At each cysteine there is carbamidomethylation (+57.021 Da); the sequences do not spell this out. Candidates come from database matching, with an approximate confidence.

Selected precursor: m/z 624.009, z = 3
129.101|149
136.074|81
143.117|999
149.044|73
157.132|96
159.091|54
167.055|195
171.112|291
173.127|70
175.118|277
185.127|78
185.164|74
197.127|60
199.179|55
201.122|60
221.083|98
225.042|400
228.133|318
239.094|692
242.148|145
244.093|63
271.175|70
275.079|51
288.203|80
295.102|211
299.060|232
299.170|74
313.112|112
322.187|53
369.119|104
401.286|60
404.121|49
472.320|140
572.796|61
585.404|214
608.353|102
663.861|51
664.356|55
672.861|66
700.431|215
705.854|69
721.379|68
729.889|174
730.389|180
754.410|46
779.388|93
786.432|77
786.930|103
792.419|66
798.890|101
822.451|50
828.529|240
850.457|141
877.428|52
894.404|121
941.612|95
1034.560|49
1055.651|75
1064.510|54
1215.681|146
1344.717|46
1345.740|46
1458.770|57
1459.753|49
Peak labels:
mz,ion
143.117,a2
157.132,internal-AL-CO
171.112,b2
175.118,y1
185.127,internal-AL
228.133,b3
242.148,internal-GAL
244.093,internal-NE
271.175,y2-NH3
275.079,internal-CN
288.203,y2
299.170,b4
401.286,y3
404.121,internal-NEC
472.320,y4
585.404,y5
608.353,y10^2
663.861,y11-H2O^2
664.356,y11-NH3^2
672.861,y11^2
700.431,y6
721.379,y12-NH3^2
729.889,y12^2
730.389,y12^2+i
786.432,y13^2
786.930,y13^2+i
828.529,y7
850.457,y15^2
941.612,y8
1055.651,y9
1215.681,y10
1344.717,y11
1458.770,y12
ID: AVGALNECNIKDIALIR [very strong]
PTMs: only the fixed ones | Molecular formula: C80H140N24O25S | Calculated mass: 1869.0142 Da | Cleavages seen: 15 of 16 | Protein: Phosphoenolpyruvate mutase (pepM, A0A0K2G853) | Observed mass: 1869.005 Da | Order not fixed by the main ion series: A1-V2

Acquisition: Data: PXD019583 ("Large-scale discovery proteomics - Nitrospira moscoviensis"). The sample comes from Nitrospira moscoviensis. Recorded for this sample: run type: fraction series; strain: M-1; genome: NZ_CP011801.1; material: cells; medium: NOB mineral salts medium with nitrite; setting: membrane bioreactor, steady state; extract: soluble protein fraction, high pH reversed-phase fractionated; fraction: high pH fraction 6. Peptides were produced with trypsin as the protease. What were the spectra measured on? Q Exactive.